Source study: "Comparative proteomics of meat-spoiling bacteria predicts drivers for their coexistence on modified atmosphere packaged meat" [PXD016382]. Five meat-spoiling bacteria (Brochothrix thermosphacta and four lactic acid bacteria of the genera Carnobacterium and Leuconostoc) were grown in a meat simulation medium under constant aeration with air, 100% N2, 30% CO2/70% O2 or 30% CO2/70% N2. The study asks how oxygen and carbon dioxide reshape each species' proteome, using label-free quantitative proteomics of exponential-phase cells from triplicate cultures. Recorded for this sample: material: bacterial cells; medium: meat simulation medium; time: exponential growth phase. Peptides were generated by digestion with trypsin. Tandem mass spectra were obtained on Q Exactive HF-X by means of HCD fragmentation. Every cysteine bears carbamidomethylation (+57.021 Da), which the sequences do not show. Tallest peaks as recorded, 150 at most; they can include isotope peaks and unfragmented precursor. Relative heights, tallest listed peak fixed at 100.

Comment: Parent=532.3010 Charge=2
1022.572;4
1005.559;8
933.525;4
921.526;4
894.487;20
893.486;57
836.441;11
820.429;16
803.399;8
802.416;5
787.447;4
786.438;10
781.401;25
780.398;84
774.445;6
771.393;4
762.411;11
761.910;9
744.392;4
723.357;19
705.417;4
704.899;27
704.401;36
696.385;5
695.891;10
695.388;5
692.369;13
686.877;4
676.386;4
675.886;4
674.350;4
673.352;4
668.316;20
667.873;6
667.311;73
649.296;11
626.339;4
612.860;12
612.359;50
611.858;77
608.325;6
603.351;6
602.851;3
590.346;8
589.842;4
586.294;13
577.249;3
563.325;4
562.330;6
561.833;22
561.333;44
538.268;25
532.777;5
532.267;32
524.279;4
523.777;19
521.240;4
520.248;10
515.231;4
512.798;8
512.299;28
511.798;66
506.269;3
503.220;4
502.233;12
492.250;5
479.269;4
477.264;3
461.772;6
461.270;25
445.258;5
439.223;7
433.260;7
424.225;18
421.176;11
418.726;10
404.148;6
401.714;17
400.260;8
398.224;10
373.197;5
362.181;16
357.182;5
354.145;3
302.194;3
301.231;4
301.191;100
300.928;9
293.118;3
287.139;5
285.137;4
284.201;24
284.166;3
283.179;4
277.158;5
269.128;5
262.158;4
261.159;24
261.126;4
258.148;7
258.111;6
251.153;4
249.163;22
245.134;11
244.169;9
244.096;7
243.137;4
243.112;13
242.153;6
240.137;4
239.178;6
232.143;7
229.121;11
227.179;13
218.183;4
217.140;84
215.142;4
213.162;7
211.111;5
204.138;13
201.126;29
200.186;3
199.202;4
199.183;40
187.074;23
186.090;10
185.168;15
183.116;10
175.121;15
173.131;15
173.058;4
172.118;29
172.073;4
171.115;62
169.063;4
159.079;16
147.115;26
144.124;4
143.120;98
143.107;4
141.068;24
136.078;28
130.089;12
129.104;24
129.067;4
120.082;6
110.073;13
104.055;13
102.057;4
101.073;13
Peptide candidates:
1) AVIIENYGGK (prob. 99%)
Modified residues: none; Elemental formula: C48H78N12O15; Calculated mass: 1062.5710 Da; Error: +15.5 ppm; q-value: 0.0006; Stretches of unproven order: A1-V2
Fragment matches: 147.115 y1 +K, 204.138 y2 +G, 261.159 y3 +G, 424.225 y4 +Y, 538.268 y5 +N, 667.311 y6 +E, 780.398 y7 +I, 893.486 y8 +I, 171.115 b2 +AV, 284.201 b3 +I, 129.104 y1-18, 130.089 y1-17, 521.240 y5-17, 261.126 y5-17^2, 143.120 a2, 357.182 int(IEN), 520.248 int(IENY), 102.057 imm. E, 136.078 imm. Y, 144.124 a2 isotope, 668.316 y6 isotope, 781.401 y7 isotope, 894.487 y8 isotope
Looks chimeric with: EVIHFYEK, charge 2, m/z 532.78; its peaks: 229.121 b2, 439.223 y3, 479.269 b4, 586.294 y4, 626.339 b5, 723.357 y5, 836.441 y6